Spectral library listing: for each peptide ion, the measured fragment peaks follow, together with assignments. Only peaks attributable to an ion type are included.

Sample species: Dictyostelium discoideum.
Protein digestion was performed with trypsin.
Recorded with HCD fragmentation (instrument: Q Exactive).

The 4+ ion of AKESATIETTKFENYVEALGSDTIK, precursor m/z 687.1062
200.1402(17.3) <b2>
361.1380(15.2) <internal-GSDT>
361.2473(13.8) <y3>
563.3081(16.8) <y5>
570.2921(9.3) <b6-18>
588.2988(13.0) <b6>
620.3275(100.0) <y6>
701.3853(14.2) <b7>
775.8912(44.7) <b14(2+)>
804.4505(35.9) <y8>
830.4197(11.1) <b8>
848.9159(9.1) <b15-17(2+)>
849.4111(13.3) <b15-17(2+) iso1>
857.4253(30.7) <b15(2+)>
915.4872(14.5) <y9-18>
933.4910(52.5) <y9>
1014.5076(11.3) <b10-18>
1032.5288(11.1) <b10>
How sure: almost certain, 99%

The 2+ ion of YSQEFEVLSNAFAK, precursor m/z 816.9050
120.0812(38.2) <immonium F>
129.1026(13.8) <y1-18>
130.0869(8.0) <y1-17>
136.0762(94.0) <immonium Y>
147.1131(26.6) <y1>
198.0879(7.3) <internal-SQ-18>
216.0992(37.1) <internal-SQ>
218.1506(11.4) <y2>
223.1088(35.3) <a2>
233.0928(9.8) <b2-18>
249.1242(11.8) <internal-EF-28>
251.1037(10.0) <b2>
258.1092(30.9) <internal-QE>
273.1203(10.7) <internal-SNA>
277.1190(31.6) <internal-EF>
345.1410(13.9) <internal-SQE>
361.1508(33.1) <b3-18>
365.2200(32.9) <y3>
379.1641(10.4) <b3>
388.1496(13.2) <internal-EFE-18>
406.1607(9.0) <internal-EFE>
436.2564(22.9) <y4>
508.2054(30.4) <b4>
550.2992(15.6) <y5>
637.3344(71.1) <y6>
682.8443(11.8) <y12-18(2+)>
750.4186(100.0) <y7>
849.4863(63.6) <y8>
978.5267(71.9) <y9>
1125.5894(75.1) <y10>
1254.6361(30.1) <y11>
How sure: almost certain, 99%